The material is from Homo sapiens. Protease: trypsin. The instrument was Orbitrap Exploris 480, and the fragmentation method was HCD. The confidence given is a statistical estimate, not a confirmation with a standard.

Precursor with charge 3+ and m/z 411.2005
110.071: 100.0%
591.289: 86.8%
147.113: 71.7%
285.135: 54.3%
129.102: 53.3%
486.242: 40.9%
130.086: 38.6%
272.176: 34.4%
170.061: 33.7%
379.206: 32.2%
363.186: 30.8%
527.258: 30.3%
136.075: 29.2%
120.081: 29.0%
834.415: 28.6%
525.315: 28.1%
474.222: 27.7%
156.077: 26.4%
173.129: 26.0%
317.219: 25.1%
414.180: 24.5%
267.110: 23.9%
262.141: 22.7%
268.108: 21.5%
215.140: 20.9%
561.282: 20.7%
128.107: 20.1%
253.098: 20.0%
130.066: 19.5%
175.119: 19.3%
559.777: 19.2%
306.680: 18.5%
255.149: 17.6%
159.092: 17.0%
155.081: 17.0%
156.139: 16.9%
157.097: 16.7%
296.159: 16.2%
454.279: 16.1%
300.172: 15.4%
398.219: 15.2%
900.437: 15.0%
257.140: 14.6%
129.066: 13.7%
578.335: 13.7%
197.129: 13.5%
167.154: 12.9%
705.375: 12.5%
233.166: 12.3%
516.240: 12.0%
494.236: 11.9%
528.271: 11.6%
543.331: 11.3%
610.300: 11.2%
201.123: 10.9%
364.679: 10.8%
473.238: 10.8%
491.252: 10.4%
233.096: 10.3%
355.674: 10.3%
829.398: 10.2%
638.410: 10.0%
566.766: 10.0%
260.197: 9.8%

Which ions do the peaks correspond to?
immonium H 110.07, y5 591.29, b5-H2O 486.24, y3 379.21, immonium F 120.08, a2 173.13, y1 175.12, y8 900.44, y9++ 516.24, y4 494.24, b2 201.12, y6++ 364.68, y6-H2O++ 355.67, y7 829.40, y10++ 566.77

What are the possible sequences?
1. VTMATHPDGFR (confidence 0.99)

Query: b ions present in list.
b2.

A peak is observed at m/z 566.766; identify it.
The annotation at m/z 566.766 is y10++, which stands for the last 10 residues (TMATHPDGFR), charge 2+.

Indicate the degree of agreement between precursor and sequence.
-1.5 ppm, based on a calculated m/z of 411.2011.

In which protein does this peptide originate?
Aspartate dehydrogenase domain-containing protein (ASPDH, A6ND91), residues 148 to 158.